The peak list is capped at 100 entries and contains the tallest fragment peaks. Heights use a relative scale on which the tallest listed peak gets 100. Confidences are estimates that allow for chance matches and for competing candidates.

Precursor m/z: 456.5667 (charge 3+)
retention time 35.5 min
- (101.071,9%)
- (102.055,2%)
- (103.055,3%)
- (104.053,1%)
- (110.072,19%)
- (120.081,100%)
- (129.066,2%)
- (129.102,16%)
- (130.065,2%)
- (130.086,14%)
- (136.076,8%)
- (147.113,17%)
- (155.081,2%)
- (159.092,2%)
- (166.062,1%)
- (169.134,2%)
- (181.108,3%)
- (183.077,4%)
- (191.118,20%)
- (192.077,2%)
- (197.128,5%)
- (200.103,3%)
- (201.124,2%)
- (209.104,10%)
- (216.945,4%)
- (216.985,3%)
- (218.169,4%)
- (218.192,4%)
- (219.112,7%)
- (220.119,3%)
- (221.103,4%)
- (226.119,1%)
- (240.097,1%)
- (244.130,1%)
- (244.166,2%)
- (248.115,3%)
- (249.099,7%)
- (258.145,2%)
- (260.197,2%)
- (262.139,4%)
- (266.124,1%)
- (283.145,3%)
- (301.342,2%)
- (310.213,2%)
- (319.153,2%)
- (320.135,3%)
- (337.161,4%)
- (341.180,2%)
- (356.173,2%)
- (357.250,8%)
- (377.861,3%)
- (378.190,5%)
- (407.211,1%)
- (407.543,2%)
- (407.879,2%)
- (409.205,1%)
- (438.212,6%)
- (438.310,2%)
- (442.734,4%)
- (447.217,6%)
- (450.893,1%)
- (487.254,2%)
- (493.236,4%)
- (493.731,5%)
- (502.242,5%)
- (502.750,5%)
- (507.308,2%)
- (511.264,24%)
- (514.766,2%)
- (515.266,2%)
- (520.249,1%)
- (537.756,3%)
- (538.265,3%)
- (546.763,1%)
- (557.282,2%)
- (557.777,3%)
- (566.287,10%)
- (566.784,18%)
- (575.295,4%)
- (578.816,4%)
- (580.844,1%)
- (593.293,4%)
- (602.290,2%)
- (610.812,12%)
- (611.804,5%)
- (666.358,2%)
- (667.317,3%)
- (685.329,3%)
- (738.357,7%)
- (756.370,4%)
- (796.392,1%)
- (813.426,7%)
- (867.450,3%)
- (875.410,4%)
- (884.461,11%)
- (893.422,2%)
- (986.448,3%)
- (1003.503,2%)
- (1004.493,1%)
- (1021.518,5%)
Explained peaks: 147.11 -> y(1); 262.14 -> y(2); 409.21 -> y(3); 666.36 -> y(5); 813.43 -> y(6); 407.21 -> y(6)^2; 884.46 -> y(7); 442.73 -> y(7)^2; 1021.52 -> y(8); 511.26 -> y(8)^2; 341.18 -> y(8)^3; 575.30 -> y(9)^2; 610.81 -> y(10)^2; 407.54 -> y(10)^3; 219.11 -> b(2); 129.10 -> y(1)-18; 130.09 -> y(1)-17; 244.13 -> y(2)-18; 796.39 -> y(6)-17; 1003.50 -> y(8)-18; 1004.49 -> y(8)-17; 502.75 -> y(8)-17^2; 566.29 -> y(9)-18^2; 566.78 -> y(9)-17^2; 602.29 -> b(10)-18^2; 191.12 -> a(2); 450.89 -> prec-17^3; 181.11 -> internal HA-28; 200.10 -> internal AQ; 209.10 -> internal HA; 266.12 -> internal QH; 337.16 -> internal AQH; 356.17 -> internal HAF; 520.25 -> internal RTFD; 101.07 -> immonium Q; 110.07 -> immonium H; 120.08 -> immonium F; 407.88 -> y(10)^3+i
Sequences that fit: {"FAQHAFRTFDK": 0.99}
Modifications: none; Chemical formula: C64H90N18O16; Theoretical neutral mass: 1366.6782 Da; Precursor mass error: +0.0 ppm; Share of listed intensity explained: 64%; Bond coverage: 9 of 10; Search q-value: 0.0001; Stretches of unproven order: R7-T8

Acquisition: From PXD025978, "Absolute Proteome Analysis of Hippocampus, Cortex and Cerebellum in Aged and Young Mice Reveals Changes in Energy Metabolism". Sampled organism(s): Mus musculus. Experimental condition: strain: C57BL/10J; extract: SDS lysate, MED FASP LysC and trypsin digest. The digestion used trypsin. The spectra come from Q Exactive HF, and fragmentation was by HCD.